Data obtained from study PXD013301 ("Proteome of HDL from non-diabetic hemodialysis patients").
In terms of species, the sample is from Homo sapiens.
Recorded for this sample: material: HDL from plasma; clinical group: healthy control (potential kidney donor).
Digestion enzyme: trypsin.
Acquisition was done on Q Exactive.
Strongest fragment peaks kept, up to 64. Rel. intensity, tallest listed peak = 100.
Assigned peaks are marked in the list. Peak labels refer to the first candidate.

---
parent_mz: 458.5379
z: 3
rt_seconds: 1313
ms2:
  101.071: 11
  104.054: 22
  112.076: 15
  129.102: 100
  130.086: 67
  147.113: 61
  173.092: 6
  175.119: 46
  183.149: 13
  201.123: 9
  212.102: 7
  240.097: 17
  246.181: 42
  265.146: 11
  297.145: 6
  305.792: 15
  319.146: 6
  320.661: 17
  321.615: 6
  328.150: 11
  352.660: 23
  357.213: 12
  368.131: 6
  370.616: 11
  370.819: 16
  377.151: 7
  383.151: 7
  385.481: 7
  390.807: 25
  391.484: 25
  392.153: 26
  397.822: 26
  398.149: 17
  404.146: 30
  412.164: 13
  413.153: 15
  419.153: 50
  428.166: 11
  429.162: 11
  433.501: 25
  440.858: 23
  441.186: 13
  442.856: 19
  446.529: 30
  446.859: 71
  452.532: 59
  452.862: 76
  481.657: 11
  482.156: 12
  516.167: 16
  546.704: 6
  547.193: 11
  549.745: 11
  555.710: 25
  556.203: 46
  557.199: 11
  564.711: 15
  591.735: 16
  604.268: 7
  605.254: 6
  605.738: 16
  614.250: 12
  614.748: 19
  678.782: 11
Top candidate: no reliable match
Observed mass: 1372.592 Da